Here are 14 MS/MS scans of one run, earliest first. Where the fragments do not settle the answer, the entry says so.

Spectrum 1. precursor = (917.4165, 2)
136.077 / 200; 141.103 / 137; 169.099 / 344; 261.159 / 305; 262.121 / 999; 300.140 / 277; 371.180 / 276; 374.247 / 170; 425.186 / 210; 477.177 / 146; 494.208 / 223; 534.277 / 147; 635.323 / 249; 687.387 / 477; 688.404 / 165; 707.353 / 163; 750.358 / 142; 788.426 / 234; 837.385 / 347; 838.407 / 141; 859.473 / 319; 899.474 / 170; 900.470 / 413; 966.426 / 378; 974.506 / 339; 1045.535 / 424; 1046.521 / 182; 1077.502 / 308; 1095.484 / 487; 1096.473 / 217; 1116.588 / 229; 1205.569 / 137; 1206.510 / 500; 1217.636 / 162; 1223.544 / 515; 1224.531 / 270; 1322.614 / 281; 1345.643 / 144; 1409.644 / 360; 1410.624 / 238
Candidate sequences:
* FNYSVQEESDTC(+57.02)LGGK, 99%
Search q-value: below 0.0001; Organism: Homo sapiens
Ions assigned: 136.077 = imm(Y), 261.159 = y3+, 262.121 = b2+, 374.247 = y4+, 425.186 = b3+, 494.208 = b4-H2O+, 534.277 = y5+, 635.323 = y6+, 750.358 = y7+, 837.385 = y8+, 966.426 = y9+, 1095.484 = y10+, 1206.510 = y11-NH3+, 1223.544 = y11+, 1322.614 = y12+, 1409.644 = y13+

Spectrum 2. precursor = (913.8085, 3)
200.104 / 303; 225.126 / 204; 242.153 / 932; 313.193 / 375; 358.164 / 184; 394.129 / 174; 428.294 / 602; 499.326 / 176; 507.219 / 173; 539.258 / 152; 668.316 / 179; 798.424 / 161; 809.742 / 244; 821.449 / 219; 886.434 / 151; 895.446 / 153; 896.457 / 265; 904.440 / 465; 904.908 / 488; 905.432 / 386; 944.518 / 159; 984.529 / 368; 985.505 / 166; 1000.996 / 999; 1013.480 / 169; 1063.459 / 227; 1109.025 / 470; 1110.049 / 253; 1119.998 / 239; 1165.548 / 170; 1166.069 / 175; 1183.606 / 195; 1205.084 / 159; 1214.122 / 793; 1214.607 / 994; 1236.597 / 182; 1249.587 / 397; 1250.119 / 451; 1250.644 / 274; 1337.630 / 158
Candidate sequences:
* LQAPLSEPTLSQHTHDYPYSLVSR, 90%
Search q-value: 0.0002; Organism: Homo sapiens
Ions assigned: 225.126 = b2-NH3+, 242.153 = b2+, 313.193 = b3+, 809.742 = y21+++, 821.449 = y7+, 984.529 = y8+, 1000.996 = y17++, 1109.025 = y19++, 1205.084 = y21-H2O++, 1214.122 = y21++, 1236.597 = y10+, 1337.630 = y11+

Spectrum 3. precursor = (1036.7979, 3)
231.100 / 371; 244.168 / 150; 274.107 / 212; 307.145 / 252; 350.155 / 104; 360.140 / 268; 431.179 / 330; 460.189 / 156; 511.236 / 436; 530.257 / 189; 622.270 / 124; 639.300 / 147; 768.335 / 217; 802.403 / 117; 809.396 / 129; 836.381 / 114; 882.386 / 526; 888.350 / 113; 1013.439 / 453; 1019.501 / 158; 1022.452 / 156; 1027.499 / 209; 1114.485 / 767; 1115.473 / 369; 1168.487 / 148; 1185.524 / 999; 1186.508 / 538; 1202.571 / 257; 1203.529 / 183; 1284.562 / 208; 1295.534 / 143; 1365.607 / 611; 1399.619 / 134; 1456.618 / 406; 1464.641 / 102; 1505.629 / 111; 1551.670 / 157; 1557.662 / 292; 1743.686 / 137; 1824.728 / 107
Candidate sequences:
* TEEAVDQDKWYWTGDVATMNEQGFC(+57.02)K, 99%
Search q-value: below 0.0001; Organism: Homo sapiens
Ions assigned: 231.100 = b2+, 274.107 = int(TGD), 307.145 = y2+, 350.155 = int(WY), 360.140 = b3+, 431.179 = b4+, 460.189 = int(WTGD), 511.236 = y4+, 530.257 = b5+, 622.270 = y5-NH3+, 639.300 = y5+, 768.335 = y6+, 882.386 = y7+, 888.350 = b8+, 1013.439 = y8+, 1114.485 = y9+, 1168.487 = y19++, 1185.524 = y10+, 1284.562 = y11+, 1365.607 = b11+, 1399.619 = y12+, 1456.618 = y13+, 1551.670 = b12+, 1557.662 = y14+

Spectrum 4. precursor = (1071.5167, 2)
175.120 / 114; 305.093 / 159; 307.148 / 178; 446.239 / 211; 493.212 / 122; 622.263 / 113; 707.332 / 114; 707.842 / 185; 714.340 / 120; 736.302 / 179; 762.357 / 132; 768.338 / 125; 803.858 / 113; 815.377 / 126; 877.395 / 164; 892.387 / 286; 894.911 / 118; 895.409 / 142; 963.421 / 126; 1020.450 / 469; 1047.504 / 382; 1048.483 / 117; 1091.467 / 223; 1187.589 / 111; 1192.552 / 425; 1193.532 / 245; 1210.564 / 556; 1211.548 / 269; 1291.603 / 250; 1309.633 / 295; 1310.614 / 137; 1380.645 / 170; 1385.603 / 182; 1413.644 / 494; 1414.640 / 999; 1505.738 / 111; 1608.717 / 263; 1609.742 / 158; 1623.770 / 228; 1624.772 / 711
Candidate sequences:
* ETFGVNNAVYGIDAMNPSSR, 90%
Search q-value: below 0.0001; Organism: Homo sapiens
Ions assigned: 175.120 = y1+, 446.239 = y4+, 762.357 = b7+, 815.377 = b8-H2O+, 877.395 = y8+, 1047.504 = y10+, 1192.552 = y11-H2O+, 1193.532 = y11-NH3+, 1210.564 = y11+, 1291.603 = y12-H2O+, 1309.633 = y12+, 1380.645 = b13+, 1608.717 = y15+

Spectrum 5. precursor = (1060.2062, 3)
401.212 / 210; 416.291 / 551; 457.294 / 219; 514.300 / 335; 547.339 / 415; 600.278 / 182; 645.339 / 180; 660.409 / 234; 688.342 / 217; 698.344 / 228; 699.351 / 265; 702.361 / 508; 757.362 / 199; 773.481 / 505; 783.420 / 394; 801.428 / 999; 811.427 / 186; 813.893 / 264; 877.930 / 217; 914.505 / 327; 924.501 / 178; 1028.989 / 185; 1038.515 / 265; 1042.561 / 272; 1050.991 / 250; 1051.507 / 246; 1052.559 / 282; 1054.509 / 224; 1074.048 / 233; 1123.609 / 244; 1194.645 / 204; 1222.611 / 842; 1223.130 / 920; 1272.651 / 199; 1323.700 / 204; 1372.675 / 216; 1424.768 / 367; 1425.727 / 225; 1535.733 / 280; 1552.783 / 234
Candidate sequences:
* AKDYPAHTEEDKQIQTEAAQLLTSFSEK, 90%
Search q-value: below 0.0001; Organism: Homo sapiens
Ions assigned: 698.344 = y6+, 757.362 = b13++, 811.427 = y7+, 813.893 = b14++, 877.930 = b15++, 924.501 = y8+, 1052.559 = y9+, 1054.509 = prec-NH3+++, 1123.609 = y10+, 1194.645 = y11+, 1323.700 = y12+, 1535.733 = y14-NH3+, 1552.783 = y14+

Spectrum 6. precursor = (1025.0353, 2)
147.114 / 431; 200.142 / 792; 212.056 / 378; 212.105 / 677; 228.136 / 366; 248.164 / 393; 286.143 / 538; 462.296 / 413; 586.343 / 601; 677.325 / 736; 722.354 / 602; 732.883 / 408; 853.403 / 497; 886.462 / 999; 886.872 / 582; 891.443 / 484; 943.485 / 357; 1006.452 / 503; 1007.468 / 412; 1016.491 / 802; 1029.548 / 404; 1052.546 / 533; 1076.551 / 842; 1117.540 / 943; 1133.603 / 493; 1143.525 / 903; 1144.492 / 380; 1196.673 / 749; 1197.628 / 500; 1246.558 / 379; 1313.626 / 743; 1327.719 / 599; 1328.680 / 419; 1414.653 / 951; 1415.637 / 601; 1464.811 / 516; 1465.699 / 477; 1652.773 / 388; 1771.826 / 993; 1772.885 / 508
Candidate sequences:
* AEEALAHMGSSVFSGITLTK, 90%
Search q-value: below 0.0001; Organism: Homo sapiens
Ions assigned: 147.114 = y1+, 248.164 = y2+, 462.296 = y4+, 722.354 = b7+, 732.883 = y14++, 853.403 = b8+, 1016.491 = prec-NH3++, 1196.673 = y12+, 1327.719 = y13+

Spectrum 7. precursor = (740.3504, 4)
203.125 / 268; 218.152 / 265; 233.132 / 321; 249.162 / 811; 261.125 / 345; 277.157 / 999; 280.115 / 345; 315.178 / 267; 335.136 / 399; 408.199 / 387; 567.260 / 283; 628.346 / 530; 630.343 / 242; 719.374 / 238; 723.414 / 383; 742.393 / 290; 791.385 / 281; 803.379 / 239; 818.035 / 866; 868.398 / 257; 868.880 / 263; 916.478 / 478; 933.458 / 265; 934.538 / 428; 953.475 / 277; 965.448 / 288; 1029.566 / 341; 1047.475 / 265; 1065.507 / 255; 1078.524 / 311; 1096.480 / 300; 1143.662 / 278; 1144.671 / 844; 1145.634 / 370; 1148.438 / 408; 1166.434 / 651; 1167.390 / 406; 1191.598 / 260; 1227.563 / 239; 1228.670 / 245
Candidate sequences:
* LYMVPYVDLEHQGTYWC(+57.02)HVYNDR, 90%
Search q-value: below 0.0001; Organism: Homo sapiens
Ions assigned: 249.162 = a2+, 277.157 = b2+, 408.199 = b3+, 567.260 = y4+, 803.379 = y6+, 818.035 = y19+++, 1096.480 = y17++

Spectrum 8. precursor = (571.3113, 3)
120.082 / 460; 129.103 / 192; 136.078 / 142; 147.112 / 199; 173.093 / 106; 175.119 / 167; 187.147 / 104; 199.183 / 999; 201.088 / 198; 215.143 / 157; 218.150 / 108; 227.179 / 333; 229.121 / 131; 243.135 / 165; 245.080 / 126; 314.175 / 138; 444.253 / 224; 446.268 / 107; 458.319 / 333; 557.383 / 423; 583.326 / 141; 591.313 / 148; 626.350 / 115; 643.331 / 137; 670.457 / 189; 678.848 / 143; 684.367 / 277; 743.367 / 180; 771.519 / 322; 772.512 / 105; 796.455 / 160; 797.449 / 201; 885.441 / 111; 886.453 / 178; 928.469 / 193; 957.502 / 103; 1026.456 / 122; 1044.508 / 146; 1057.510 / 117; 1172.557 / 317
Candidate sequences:
* LLEALDEMLTHDIAK, 99%
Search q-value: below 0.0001; Organism: Homo sapiens
Ions assigned: 129.103 = y1-H2O+, 147.112 = y1+, 199.183 = a2+, 218.150 = y2+, 227.179 = b2+, 446.268 = y4+, 583.326 = y5+, 643.331 = y11++, 678.848 = y12++, 684.367 = y6+, 743.367 = y13++, 797.449 = y7+, 1172.557 = y10+

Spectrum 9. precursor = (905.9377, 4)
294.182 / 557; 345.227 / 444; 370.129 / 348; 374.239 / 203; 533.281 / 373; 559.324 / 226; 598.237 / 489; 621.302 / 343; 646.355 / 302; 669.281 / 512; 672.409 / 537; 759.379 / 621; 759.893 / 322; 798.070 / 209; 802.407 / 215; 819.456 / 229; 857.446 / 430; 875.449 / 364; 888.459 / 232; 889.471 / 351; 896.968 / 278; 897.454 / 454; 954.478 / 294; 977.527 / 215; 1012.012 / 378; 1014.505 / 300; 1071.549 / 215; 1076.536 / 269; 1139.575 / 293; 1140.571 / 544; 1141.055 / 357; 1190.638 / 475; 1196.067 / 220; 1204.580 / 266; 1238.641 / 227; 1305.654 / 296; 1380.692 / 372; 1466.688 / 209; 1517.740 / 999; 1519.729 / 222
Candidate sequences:
* (-17.03)-QEELDAMTQALQEQDSAFGAVHAQMHAAVGQLGR, 90%
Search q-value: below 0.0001; Organism: Homo sapiens
Ions assigned: 345.227 = y3+, 370.129 = b3+, 598.237 = b5+, 669.281 = b6+, 875.449 = y17++, 954.478 = y19++, 1012.012 = y20++, 1140.571 = y22++, 1196.067 = y23-NH3++, 1204.580 = y23++, 1238.641 = y12+

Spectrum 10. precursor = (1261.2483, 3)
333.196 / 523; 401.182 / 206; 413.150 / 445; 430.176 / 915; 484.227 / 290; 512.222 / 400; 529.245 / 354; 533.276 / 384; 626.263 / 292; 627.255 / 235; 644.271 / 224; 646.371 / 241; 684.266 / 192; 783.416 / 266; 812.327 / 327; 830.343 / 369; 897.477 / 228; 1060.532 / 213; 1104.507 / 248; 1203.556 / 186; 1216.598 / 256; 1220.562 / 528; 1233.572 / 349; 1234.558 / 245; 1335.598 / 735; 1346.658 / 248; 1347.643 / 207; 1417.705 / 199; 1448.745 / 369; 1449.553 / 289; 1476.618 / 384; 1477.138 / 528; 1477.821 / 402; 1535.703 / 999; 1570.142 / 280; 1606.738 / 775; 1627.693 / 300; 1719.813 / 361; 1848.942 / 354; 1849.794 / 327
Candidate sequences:
* QDWVDGEPTEAEKDFWELASLDC(+57.02)YNHLAEWK, 90%
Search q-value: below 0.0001; Organism: Homo sapiens
Ions assigned: 333.196 = y2+, 401.182 = int(DWV), 413.150 = b3-NH3+, 430.176 = b3+, 512.222 = b4-NH3+, 529.245 = b4+, 533.276 = y4+, 626.263 = b5-H2O+, 627.255 = b5-NH3+, 644.271 = b5+, 646.371 = y5+, 684.266 = b6-NH3+, 783.416 = y6+, 812.327 = b7-H2O+, 830.343 = b7+, 897.477 = y7+, 1060.532 = y8+, 1203.556 = y9-NH3+, 1220.562 = y9+, 1335.598 = y10+, 1535.703 = y12+, 1606.738 = y13+, 1719.813 = y14+

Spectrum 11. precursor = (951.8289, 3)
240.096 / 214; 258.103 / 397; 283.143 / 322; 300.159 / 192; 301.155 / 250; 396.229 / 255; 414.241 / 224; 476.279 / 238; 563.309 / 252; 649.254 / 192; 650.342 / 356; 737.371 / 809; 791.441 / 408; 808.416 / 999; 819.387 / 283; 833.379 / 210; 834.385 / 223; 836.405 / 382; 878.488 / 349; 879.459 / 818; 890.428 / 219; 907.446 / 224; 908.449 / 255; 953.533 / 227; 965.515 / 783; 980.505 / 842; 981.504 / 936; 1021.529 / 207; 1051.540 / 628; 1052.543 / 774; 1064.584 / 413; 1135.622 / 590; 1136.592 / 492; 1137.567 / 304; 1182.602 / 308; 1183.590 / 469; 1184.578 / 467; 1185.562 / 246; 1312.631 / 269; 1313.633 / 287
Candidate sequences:
* ANLTSAIETLC(+57.02)GVDSSVAVSSGGELFLR, 60%
Ions assigned: 300.159 = int(GEL), 396.229 = y7++, 791.441 = y7+, 878.488 = y8+, 965.515 = y9+, 1064.584 = y10+, 1135.622 = y11+

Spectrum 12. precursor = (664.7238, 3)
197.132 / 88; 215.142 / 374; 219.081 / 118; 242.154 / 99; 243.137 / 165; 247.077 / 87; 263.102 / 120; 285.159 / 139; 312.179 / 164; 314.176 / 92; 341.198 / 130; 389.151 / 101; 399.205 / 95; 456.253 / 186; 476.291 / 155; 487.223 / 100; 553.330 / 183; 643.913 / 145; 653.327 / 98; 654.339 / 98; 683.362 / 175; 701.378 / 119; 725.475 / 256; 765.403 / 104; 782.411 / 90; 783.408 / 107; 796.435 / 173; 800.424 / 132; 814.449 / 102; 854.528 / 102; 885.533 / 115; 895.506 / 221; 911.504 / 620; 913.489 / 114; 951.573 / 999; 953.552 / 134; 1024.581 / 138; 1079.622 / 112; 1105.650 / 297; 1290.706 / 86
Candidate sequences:
* QGVPAFTVLQPEGPLAVLR, 90%
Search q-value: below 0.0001; Organism: Homo sapiens
Ions assigned: 285.159 = b3+, 476.291 = y9++, 683.362 = b7-H2O+, 725.475 = y7+, 783.408 = b8-NH3+, 854.528 = y8+, 895.506 = b9-H2O+, 951.573 = y9+

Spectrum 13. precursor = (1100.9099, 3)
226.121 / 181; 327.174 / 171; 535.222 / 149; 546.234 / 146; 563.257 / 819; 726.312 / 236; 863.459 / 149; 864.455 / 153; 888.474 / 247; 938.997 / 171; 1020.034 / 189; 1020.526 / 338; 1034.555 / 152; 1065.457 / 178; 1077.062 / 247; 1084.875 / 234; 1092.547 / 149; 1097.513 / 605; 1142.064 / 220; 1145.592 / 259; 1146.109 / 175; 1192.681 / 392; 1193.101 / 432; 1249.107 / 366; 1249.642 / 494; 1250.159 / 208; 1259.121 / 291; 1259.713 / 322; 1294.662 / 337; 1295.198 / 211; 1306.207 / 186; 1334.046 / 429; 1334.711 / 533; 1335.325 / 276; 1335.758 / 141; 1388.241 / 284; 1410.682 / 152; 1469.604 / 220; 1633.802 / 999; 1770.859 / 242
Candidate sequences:
* NTFGDVGLLTGDVQLHPEASC(+57.02)LIMTTEILR, 60%
Ions assigned: 863.459 = y7+, 864.455 = y7+ M+1, 1097.513 = b21-H2O++, 1142.064 = y20++, 1249.107 = y22++, 1249.642 = y10+, 1633.802 = y14+, 1770.859 = y15+

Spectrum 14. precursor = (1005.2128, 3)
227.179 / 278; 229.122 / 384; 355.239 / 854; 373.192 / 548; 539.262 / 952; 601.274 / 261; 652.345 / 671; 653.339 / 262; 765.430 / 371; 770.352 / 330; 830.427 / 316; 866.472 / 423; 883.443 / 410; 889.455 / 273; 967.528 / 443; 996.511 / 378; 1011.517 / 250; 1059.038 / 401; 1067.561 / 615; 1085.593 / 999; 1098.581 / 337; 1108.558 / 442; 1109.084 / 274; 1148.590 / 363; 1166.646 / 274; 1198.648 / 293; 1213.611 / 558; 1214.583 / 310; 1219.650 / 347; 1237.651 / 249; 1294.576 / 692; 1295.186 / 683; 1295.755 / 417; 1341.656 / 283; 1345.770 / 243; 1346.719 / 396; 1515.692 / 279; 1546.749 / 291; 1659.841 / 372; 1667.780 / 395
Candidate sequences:
* LIQAPFQVTDAAVLNNVAHTFGLMDTVK, 90%
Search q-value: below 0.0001; Organism: Homo sapiens
Ions assigned: 227.179 = b2+, 355.239 = b3+, 373.192 = y7-H2O++, 830.427 = y15++, 1011.517 = y9+, 1059.038 = y20++, 1108.558 = y21++, 1148.590 = y10+, 1237.651 = b12-H2O+, 1546.749 = y14+, 1659.841 = y15+

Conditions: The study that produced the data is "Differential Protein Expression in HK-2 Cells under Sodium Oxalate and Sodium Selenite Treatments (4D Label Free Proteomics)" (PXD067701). The sample was sourced from Homo sapiens. Experimental condition: strain: HK-2; material: cells. Protease used: trypsin. Which instrument and fragmentation? Q Exactive and HCD.